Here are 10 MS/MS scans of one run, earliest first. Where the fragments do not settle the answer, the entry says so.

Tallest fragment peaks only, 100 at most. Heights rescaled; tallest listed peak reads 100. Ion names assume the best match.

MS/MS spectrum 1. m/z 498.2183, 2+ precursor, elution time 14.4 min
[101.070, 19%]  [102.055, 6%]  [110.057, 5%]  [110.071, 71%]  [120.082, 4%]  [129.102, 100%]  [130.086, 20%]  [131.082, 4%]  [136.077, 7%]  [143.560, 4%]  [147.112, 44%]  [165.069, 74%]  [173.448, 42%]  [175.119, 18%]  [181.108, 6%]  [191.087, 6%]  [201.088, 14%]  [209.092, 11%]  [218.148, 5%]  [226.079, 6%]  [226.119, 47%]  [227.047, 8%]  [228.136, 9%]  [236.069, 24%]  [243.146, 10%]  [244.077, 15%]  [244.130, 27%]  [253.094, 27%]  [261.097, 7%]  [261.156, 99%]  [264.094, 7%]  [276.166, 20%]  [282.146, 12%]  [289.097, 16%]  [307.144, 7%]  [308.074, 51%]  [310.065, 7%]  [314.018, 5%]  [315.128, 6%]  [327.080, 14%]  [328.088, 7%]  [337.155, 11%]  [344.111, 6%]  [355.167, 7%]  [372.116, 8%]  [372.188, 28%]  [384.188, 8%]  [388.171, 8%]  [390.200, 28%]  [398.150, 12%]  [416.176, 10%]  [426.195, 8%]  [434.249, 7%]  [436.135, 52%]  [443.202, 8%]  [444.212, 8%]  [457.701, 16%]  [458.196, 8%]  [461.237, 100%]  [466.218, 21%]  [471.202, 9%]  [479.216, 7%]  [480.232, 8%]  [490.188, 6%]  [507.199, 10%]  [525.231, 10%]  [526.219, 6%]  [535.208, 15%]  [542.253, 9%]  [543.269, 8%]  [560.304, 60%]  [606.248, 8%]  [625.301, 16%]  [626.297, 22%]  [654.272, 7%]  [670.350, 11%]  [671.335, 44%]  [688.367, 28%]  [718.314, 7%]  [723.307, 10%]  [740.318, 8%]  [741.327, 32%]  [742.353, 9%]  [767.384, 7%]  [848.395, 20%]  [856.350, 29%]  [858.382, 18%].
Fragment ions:
147.112 → y1
261.156 → y2
390.200 → y3
461.237 → y4
560.304 → y5
688.367 → y6
848.395 → y7
308.074 → b2
436.135 → b3
535.208 → b4
606.248 → b5
129.102 → y1-H2O
130.086 → y1-NH3
243.146 → y2-H2O
244.130 → y2-NH3
372.188 → y3-H2O
444.212 → y4-NH3
670.350 → y6-H2O
671.335 → y6-NH3
244.077 → b2-CH4SO
471.202 → b4-CH4SO
466.218 → precursor-CH4SO++
101.070 → Q immonium
102.055 → E immonium
Top candidate: M[Oxidation]C[Carbamidomethyl]QVAENK
ID confidence: very strong, 99%
Alternatives: none

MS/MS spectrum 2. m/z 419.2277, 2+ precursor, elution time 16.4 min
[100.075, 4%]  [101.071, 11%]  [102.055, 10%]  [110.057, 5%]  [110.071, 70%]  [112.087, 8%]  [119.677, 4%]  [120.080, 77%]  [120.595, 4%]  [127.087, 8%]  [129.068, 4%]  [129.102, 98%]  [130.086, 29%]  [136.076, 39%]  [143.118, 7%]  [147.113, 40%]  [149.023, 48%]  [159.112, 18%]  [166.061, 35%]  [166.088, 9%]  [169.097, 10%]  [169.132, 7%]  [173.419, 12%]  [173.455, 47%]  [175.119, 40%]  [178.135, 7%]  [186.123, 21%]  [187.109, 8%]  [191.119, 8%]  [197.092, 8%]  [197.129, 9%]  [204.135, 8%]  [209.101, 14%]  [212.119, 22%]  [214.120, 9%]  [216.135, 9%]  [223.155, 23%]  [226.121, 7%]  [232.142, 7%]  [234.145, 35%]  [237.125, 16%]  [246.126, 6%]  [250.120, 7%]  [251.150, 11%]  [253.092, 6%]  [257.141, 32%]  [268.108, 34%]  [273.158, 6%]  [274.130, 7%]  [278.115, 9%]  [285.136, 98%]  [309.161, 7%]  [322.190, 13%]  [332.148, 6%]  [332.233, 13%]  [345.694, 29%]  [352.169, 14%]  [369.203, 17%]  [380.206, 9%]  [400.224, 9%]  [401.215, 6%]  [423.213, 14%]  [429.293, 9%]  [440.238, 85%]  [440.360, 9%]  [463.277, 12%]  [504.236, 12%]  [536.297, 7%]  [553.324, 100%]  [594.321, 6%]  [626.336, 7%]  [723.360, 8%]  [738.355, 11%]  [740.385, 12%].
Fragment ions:
175.119 → y1
232.142 → y2
369.203 → y3
440.238 → y4
553.324 → y5
345.694 → y6++
285.136 → b2
423.213 → y4-NH3
536.297 → y5-NH3
380.206 → b3-H2O
257.141 → a2
223.155 → int(HI-CO)
251.150 → int(HI)
322.190 → int(HIA)
110.071 → H immonium
112.087 → R-NH3 immonium
120.080 → F immonium
Top candidate: FHIAHGR
ID confidence: very strong, 99%
Alternatives: none

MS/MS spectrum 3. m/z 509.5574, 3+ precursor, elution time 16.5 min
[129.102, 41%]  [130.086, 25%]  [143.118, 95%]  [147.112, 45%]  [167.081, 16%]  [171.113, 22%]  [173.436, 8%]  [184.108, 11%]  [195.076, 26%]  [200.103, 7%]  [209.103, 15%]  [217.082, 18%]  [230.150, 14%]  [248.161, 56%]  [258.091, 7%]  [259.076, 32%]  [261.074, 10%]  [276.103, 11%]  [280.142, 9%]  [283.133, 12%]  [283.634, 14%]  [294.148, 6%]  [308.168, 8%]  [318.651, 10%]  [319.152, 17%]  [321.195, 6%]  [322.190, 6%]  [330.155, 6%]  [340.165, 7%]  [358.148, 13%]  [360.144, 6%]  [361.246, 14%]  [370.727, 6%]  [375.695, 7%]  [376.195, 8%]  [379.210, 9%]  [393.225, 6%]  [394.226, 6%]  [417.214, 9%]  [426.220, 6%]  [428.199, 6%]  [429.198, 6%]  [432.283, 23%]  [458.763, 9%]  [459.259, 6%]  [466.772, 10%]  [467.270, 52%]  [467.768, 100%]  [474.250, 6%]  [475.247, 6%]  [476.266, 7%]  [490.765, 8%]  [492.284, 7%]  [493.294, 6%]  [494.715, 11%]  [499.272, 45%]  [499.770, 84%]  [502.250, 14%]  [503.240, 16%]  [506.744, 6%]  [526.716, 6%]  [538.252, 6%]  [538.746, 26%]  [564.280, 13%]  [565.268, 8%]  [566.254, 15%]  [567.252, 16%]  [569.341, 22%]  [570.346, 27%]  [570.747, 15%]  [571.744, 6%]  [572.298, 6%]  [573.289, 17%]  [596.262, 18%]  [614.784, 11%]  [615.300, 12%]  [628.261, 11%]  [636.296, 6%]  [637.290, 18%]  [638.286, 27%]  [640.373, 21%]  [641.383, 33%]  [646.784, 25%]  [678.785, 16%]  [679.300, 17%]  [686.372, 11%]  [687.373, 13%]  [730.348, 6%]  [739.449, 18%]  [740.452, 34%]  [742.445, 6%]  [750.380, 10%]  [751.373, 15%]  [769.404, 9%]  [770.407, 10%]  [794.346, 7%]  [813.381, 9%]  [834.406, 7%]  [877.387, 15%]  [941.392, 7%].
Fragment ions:
147.112 → y1
340.165 → y5++
794.346 → y6
941.392 → y7
570.747 → y9++
628.261 → y10++
678.785 → y11++
171.113 → b2
129.102 → y1-H2O
130.086 → y1-NH3
308.168 → y5-CH4SO++
730.348 → y6-CH4SO
877.387 → y7-CH4SO
526.716 → y8-NH3++
538.746 → y9-CH4SO++
596.262 → y10-CH4SO++
646.784 → y11-CH4SO++
143.118 → a2
Top candidate: GLTDAQM[Oxidation]DDRM[Oxidation]NK
ID confidence: very strong, 99%
Alternatives: none

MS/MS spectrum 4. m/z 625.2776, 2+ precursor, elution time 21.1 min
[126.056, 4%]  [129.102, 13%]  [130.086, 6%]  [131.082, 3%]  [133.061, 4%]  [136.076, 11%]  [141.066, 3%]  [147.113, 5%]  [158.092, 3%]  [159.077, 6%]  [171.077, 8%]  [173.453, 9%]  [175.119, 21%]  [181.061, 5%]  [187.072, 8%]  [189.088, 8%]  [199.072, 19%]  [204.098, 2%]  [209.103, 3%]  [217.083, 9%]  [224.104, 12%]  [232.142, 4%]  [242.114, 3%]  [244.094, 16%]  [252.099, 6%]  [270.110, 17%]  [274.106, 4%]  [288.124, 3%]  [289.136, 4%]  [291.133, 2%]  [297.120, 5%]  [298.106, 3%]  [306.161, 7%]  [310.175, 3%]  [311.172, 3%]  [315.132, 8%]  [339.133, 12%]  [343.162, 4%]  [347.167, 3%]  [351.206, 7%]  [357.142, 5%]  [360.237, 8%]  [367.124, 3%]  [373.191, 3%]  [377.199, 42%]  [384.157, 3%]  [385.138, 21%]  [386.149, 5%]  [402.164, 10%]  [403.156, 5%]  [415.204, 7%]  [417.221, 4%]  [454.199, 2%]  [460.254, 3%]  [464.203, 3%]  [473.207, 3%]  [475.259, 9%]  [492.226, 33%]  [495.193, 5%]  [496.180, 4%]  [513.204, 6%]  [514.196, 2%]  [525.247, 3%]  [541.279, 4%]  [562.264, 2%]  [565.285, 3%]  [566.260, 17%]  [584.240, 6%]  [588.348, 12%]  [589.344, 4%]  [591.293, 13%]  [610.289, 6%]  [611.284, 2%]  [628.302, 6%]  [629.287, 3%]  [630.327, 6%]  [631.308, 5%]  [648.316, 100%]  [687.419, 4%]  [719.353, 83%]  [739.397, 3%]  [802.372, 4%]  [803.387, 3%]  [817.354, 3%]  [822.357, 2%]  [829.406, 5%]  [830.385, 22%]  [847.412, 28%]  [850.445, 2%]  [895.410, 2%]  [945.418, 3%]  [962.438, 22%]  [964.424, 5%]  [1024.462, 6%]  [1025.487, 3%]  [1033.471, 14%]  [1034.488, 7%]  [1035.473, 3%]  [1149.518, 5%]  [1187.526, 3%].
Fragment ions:
175.119 → y1
306.161 → y2
377.199 → y3
492.226 → y4
591.293 → y5
648.316 → y6
719.353 → y7
847.412 → y8
962.438 → y9
1033.471 → y10
217.083 → b2
288.124 → b3
158.092 → y1-NH3
289.136 → y2-NH3
829.406 → y8-H2O
830.385 → y8-NH3
415.204 → y8-H2O++
945.418 → y9-NH3
473.207 → y9-NH3++
199.072 → b2-H2O
270.110 → b3-H2O
385.138 → b4-H2O
584.240 → b6-H2O
189.088 → a2
131.082 → int(SA-CO)
141.066 → int(SA-H2O)
159.077 → int(SA)
187.072 → int(AD)
244.094 → int(DQ)
274.106 → int(SAD)
315.132 → int(ADQ)
343.162 → int(AGVD)
402.164 → int(SADQ)
Top candidate: ESADQAGVDAMR
ID confidence: very strong, 99%
Alternatives: none

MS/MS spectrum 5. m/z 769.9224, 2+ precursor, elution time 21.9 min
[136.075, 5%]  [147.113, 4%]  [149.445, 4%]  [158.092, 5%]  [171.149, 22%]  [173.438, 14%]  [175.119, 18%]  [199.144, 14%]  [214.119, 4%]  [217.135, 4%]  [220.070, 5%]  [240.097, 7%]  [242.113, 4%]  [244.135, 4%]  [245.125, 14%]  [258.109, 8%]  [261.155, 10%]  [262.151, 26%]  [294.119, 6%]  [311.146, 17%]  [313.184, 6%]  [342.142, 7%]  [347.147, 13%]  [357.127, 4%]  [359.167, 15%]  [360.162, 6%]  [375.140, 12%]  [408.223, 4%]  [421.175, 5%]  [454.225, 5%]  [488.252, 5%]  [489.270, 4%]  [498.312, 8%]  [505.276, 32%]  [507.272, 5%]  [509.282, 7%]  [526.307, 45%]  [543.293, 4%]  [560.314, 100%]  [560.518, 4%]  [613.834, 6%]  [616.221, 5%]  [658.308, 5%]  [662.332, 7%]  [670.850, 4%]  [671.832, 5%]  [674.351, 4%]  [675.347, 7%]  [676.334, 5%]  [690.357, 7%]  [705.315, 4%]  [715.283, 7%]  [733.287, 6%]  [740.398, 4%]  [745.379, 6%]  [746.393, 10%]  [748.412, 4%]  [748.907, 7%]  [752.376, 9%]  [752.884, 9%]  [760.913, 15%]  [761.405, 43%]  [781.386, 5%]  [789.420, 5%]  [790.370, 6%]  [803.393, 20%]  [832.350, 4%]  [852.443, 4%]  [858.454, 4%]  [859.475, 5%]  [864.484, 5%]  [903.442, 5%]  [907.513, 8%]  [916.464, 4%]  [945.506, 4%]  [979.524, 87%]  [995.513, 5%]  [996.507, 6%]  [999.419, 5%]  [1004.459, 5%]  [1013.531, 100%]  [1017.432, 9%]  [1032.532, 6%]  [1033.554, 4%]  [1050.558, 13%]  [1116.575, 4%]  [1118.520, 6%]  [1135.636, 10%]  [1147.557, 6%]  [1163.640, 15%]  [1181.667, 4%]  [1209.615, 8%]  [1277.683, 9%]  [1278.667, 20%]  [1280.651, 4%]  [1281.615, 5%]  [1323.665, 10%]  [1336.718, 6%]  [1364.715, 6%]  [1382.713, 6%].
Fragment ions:
175.119 → y1
262.151 → y2
489.270 → y4
560.314 → y5
675.347 → y6
746.393 → y7
803.393 → y8
916.464 → y9
1013.531 → y10
507.272 → y10++
613.834 → y12++
670.850 → y13++
199.144 → b2
313.184 → b3
526.307 → b5
864.484 → b9
979.524 → b10
1050.558 → b11
1163.640 → b12
1277.683 → b13
1364.715 → b14
158.092 → y1-NH3
244.135 → y2-H2O
245.125 → y2-NH3
359.167 → y3-NH3
543.293 → y5-NH3
658.308 → y6-NH3
995.513 → y10-H2O
996.507 → y10-NH3
1209.615 → y12-NH3
1323.665 → y13-NH3
662.332 → y13-NH3++
509.282 → b5-NH3
1032.532 → b11-H2O
1033.554 → b11-NH3
674.351 → b14-NH3++
171.149 → a2
498.312 → a5
1336.718 → a14
760.913 → precursor-H2O++
761.405 → precursor-NH3++
214.119 → int(VN)
258.109 → int(ADA)
454.225 → int(PIGAD)
Top candidate: VVNGRPIGADALNSR
ID confidence: very strong, 99%
Alternatives: none

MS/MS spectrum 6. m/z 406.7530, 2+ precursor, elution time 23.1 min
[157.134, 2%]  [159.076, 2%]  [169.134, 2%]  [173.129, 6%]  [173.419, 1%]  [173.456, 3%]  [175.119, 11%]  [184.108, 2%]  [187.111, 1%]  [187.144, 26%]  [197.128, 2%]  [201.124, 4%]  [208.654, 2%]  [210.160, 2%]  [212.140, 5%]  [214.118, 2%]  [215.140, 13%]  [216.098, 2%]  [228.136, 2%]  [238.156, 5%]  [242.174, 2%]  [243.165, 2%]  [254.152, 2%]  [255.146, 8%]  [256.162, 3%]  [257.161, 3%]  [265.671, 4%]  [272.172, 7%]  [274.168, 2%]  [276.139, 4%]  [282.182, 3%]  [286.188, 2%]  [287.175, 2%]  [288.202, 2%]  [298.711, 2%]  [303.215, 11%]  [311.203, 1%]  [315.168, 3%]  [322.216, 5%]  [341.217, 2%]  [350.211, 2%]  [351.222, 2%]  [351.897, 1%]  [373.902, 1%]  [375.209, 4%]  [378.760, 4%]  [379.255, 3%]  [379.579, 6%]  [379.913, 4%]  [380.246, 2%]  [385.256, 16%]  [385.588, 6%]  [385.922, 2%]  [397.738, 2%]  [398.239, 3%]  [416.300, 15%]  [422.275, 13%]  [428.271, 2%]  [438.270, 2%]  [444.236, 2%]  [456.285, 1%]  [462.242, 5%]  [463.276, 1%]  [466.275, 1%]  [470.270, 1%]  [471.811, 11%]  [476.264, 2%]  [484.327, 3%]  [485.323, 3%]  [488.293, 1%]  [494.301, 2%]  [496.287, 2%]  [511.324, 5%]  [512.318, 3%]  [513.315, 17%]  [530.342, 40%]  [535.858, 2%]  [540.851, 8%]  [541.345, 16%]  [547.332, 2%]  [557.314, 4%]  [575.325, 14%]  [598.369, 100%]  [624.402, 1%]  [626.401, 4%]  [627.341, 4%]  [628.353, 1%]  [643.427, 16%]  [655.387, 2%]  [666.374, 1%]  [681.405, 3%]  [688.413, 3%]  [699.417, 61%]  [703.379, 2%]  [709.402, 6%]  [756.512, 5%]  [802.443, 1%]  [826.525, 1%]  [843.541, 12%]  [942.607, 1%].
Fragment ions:
175.119 → y1
272.172 → y2
385.256 → y3
484.327 → y4
598.369 → y6
699.417 → y7
350.211 → y7++
215.140 → b2
255.146 → y2-NH3
681.405 → y7-H2O
197.128 → b2-H2O
254.152 → b3-H2O
187.144 → a2
398.239 → precursor-NH3++
159.076 → int(TG)
214.118 → int(GGV)
216.098 → int(TGG)
315.168 → int(TGGV)
Top candidate: ITGGVIPR
ID confidence: very strong, 99%
Alternatives: none

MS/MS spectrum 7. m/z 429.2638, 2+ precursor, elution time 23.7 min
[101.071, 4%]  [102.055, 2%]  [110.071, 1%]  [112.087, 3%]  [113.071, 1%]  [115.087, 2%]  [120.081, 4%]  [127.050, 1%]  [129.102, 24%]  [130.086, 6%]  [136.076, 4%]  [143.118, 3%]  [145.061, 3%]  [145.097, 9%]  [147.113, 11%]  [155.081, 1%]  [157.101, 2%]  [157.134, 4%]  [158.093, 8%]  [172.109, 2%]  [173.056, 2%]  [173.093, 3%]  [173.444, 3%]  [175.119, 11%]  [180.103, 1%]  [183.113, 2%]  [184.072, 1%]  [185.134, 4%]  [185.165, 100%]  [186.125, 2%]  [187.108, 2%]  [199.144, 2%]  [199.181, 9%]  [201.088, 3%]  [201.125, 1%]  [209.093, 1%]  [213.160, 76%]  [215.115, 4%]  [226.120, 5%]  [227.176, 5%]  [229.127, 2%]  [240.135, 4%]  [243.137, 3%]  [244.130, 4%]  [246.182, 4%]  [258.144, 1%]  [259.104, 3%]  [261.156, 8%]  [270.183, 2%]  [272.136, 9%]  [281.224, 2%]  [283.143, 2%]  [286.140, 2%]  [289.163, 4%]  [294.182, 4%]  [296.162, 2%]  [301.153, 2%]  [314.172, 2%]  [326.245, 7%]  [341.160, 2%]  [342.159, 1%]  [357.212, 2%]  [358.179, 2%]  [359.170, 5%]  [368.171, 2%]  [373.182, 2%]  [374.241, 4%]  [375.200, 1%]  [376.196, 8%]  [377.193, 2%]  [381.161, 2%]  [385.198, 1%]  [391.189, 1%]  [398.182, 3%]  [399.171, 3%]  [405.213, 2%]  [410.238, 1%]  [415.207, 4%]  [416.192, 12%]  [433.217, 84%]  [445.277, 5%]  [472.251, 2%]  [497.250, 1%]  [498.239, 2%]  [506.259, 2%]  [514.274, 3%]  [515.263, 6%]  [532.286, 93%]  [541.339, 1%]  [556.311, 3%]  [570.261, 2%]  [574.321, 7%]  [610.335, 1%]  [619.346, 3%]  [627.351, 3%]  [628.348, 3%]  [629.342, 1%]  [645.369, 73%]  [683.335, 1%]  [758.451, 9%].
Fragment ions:
175.119 → y1
289.163 → y3
376.196 → y4
433.217 → y5
532.286 → y6
645.369 → y7
758.451 → y8
213.160 → b2
326.245 → b3
158.093 → y1-NH3
215.115 → y2-NH3
272.136 → y3-NH3
359.170 → y4-NH3
415.207 → y5-H2O
416.192 → y5-NH3
514.274 → y6-H2O
515.263 → y6-NH3
628.348 → y7-NH3
185.165 → a2
127.050 → int(GS-H2O)
145.061 → int(GS)
199.181 → int(LI-CO)
226.120 → int(VGS-H2O)
227.176 → int(LI)
244.130 → int(VGS)
259.104 → int(GSGG)
270.183 → int(IVG)
301.153 → int(VGSG)
357.212 → int(IVGS)
112.087 → R-NH3 immonium
Top candidate: VLIVGSGGR
ID confidence: very strong, 99%
Alternatives: none

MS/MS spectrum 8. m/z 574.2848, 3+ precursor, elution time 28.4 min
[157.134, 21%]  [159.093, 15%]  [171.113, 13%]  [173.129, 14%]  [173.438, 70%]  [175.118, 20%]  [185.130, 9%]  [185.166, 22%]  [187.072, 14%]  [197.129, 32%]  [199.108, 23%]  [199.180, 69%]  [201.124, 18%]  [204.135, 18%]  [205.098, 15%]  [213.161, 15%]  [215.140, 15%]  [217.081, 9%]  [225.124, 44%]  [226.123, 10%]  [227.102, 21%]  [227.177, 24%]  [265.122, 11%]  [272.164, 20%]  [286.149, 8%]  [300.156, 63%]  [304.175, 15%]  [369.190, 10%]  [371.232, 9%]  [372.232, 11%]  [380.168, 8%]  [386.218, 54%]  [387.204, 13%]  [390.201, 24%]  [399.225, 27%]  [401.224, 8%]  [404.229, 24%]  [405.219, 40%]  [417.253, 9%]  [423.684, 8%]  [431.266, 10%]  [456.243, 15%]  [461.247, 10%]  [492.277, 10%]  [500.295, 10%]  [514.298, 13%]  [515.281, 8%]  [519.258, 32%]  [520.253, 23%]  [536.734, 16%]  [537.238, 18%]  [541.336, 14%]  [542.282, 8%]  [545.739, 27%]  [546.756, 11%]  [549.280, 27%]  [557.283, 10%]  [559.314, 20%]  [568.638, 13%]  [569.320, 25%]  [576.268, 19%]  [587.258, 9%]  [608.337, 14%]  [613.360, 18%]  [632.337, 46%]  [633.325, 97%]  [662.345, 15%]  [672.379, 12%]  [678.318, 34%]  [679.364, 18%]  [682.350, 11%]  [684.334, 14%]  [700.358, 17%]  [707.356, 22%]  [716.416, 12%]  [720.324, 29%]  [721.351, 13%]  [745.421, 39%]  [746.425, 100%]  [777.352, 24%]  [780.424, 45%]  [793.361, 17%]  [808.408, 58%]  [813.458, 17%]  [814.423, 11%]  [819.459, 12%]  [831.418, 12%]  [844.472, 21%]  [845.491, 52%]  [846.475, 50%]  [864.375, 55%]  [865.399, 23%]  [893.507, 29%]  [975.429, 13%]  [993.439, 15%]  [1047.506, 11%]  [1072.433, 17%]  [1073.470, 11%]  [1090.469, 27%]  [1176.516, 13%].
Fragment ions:
204.135 → y2
390.201 → y4
576.268 → y6
720.324 → y8
777.352 → y9
864.375 → y10
1090.469 → y12
545.739 → y12++
227.177 → b2
431.266 → b4
380.168 → y9-H2O++
423.684 → y10-H2O++
536.734 → y12-H2O++
587.258 → y13-H2O++
199.180 → a2
537.238 → y12-H2O++ 13C
Top candidate: IIGFVTPESGSGGEGEGK
ID confidence: very strong, 99%
Alternatives: none

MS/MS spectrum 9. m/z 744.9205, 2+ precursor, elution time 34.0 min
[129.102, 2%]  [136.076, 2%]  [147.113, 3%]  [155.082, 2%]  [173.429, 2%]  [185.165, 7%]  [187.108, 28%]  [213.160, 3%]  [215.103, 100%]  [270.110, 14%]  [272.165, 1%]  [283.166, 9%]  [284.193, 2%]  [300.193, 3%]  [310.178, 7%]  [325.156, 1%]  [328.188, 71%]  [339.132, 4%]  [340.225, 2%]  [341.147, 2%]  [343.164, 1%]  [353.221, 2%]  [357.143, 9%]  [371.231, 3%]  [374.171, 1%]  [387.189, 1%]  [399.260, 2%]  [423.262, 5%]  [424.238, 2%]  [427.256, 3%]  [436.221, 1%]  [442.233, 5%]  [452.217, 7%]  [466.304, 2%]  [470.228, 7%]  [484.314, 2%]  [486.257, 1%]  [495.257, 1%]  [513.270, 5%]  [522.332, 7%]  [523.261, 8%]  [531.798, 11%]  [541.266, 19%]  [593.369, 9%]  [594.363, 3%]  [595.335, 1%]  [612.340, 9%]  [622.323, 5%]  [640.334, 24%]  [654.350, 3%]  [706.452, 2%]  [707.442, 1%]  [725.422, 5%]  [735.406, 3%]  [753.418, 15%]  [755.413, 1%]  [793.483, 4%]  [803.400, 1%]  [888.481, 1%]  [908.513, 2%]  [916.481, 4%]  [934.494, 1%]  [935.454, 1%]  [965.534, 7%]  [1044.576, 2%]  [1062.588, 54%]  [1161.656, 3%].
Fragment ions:
147.113 → y1
310.178 → y2
423.262 → y3
522.332 → y4
593.369 → y5
706.452 → y6
793.483 → y7
908.513 → y8
965.534 → y9
1062.588 → y10
531.798 → y10++
1161.656 → y11
215.103 → b2
328.188 → b3
427.256 → b4
129.102 → y1-H2O
1044.576 → y10-H2O
187.108 → a2
300.193 → a3
399.260 → a4
155.082 → int(PG)
185.165 → int(VL-CO)
213.160 → int(VL)
270.110 → int(PGD)
357.143 → int(PGDS)
371.231 → int(SIAV)
387.189 → int(DSIA)
470.228 → int(PGDSI)
541.266 → int(PGDSIA)
136.076 → Y immonium
Top candidate: DVLVPGDSIAVIYK
ID confidence: weak, 50%
Alternatives: DVLVPGDSIAVLYK, weak, 50%

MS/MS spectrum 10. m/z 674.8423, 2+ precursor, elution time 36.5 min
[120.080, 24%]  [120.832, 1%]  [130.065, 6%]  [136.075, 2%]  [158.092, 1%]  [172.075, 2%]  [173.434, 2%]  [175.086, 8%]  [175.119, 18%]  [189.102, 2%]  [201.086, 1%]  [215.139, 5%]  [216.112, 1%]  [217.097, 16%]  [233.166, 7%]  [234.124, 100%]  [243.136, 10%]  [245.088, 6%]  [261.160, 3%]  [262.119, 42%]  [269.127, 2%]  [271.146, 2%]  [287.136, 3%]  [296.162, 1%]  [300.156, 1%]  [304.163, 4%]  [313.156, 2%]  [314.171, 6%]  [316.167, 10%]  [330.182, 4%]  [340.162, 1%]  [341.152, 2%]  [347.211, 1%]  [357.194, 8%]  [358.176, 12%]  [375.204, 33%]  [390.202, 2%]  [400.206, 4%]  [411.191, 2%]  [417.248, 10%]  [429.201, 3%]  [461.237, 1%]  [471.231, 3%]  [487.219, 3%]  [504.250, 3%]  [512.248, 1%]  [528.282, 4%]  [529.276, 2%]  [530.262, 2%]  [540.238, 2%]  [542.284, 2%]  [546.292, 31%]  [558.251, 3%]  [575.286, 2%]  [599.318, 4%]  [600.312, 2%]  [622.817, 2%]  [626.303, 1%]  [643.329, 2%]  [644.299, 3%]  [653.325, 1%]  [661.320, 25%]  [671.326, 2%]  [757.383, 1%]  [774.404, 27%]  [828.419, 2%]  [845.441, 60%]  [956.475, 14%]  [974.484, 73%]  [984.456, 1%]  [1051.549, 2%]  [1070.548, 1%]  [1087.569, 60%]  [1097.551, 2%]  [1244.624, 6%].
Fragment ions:
175.119 → y1
304.163 → y2
417.248 → y3
546.292 → y4
661.320 → y5
774.404 → y6
845.441 → y7
974.484 → y8
1087.569 → y9
262.119 → b2
375.204 → b3
504.250 → b4
575.286 → b5
158.092 → y1-NH3
287.136 → y2-NH3
528.282 → y4-H2O
757.383 → y6-NH3
828.419 → y7-NH3
956.475 → y8-H2O
1070.548 → y9-NH3
357.194 → b3-H2O
358.176 → b3-NH3
487.219 → b4-NH3
234.124 → a2
347.211 → a3
201.086 → int(EA)
215.139 → int(LE-CO)
233.166 → int(FL-CO)
243.136 → int(LE)
261.160 → int(FL)
296.162 → int(LEA-H2O)
300.156 → int(ALD)
314.171 → int(LEA)
390.202 → int(FLE)
429.201 → int(EALD)
120.080 → F immonium
Top candidate: NFLEALDELER
ID confidence: very strong, 99%
Alternatives: none

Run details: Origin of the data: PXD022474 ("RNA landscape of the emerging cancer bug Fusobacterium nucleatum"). Sampled organism(s): Fusobacterium nucleatum subsp. nucleatum ATCC 23726. The study maps the RNA landscape of Fusobacterium nucleatum and tests the regulatory sRNA FoxI by proteomics. Total protein or outer membrane fractions were analysed from bacteria carrying an empty vector, a FoxI overexpression plasmid, or a plasmid expressing the mutant FoxI-3C, with a gel region of interest analysed. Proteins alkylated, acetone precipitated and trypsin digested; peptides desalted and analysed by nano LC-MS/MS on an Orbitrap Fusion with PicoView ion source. The digest was prepared with trypsin. Fragmentation: HCD; instrument: Orbitrap Fusion.